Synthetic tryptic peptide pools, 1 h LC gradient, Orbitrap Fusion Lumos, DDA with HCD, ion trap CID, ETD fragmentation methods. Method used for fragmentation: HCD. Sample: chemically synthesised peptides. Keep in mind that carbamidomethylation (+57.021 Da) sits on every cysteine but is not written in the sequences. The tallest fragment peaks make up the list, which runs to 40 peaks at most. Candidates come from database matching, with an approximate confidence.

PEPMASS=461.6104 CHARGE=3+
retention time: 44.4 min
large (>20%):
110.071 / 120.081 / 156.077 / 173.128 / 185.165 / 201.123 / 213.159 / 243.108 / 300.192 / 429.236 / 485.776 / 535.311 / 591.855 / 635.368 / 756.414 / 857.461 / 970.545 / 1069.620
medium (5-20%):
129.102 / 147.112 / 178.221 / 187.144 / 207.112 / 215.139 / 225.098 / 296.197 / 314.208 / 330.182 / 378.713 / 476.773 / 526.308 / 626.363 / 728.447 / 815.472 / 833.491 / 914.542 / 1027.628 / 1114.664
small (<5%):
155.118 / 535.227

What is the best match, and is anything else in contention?
1. LSIVLTPRFLSH (prob. 99%)

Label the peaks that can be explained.
110.071 = Imm-H, 120.081 = Imm-F, 156.077 = y1, 173.128 = a2, 185.165 = int. IV-CO, 187.144 = int. LT-CO, 201.123 = b2, 213.159 = int. IV, 215.139 = int. LT, 225.098 = y2-H2O, 243.108 = y2, 296.197 = b3-H2O, 300.192 = int. SIV, 314.208 = b3, 330.182 = y5++, 378.713 = y6++, 429.236 = y7++, 476.773 = y8-H2O++, 485.776 = y8++, 526.308 = y9-H2O++, 535.311 = y9++, 591.855 = y10++, 626.363 = y11-H2O++, 635.368 = y11++, 756.414 = y6, 857.461 = y7, 970.545 = y8, 1027.628 = b9, 1069.620 = y9